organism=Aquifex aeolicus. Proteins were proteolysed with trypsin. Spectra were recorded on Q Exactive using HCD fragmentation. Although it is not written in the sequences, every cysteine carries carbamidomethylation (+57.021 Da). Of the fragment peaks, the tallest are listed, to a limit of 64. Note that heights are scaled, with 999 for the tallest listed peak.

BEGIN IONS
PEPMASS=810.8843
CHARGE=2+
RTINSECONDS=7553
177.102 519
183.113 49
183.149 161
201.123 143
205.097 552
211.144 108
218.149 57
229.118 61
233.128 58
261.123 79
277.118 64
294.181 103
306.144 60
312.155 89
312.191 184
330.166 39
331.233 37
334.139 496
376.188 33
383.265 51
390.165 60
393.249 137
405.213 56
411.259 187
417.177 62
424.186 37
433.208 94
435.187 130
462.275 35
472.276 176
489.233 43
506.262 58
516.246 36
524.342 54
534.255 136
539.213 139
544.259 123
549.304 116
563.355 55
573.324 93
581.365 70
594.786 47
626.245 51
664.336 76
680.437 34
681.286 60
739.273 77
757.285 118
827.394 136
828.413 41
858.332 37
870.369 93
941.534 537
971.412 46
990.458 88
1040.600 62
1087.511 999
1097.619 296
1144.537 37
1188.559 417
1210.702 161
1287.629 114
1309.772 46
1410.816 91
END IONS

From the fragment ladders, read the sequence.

The neutral mass calculated from the precursor m/z 810.8843 and charge 2+ is 1619.754 Da.

The y series is read from the C-terminus and starts from water plus a proton (19.018):
y2 218.149: +199.131 = possibly A + K
y3 331.233: +113.084 = L/I
y4 462.275: +131.042 = M
y5 549.304: +87.029 = S
y6 664.336: +115.032 = D
y7 827.394: +163.058 = Y
y8 990.458: +163.064 = Y
y9 1087.511: +97.053 = P
y10 1188.559: +101.048 = T
y11 1287.629: +99.070 = V
End of the y ladder to MH+: 333.13 = possibly F + W, or M(+15.99) + W

b ladder, read from the N-terminal end, beginning with a proton (1.007):
b2 205.097: +204.090 = possibly F + G
b3 334.139: +129.042 = E
b4 433.208: +99.069 = V
b5 534.255: +101.047 = T

So far the sequence reads [204.090]EVTPYYDSML[199.131], with masses in place of the unread parts. Read L as L or I.

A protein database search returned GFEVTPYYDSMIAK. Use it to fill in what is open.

GF accounts for the 204.090 gap (calc. 204.090).
AK accounts for the 199.131 gap (calc. 199.132).
Its calculated mass is 1619.754 Da, and the precursor gives 1619.754.

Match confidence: 99%
Matched peaks:
177.102	a2
201.123	y2-NH3
205.097	b2
218.149	y2
229.118	internal EV
233.128	internal PY-CO
261.123	internal PY
277.118	internal FE
306.144	a3
312.155	internal EVT-H2O
330.166	internal EVT
331.233	y3
334.139	b3
376.188	internal FEV
405.213	a4
424.186	internal PYY
433.208	b4
462.275	y4
506.262	a5
516.246	b5-H2O
534.255	b5
539.213	internal PYYD
544.259	y9++
549.304	y5
594.786	y10++
626.245	internal PYYDS
664.336	y6
757.285	internal PYYDSM
827.394	y7
990.458	y8
1087.511	y9
1188.559	y10
1287.629	y11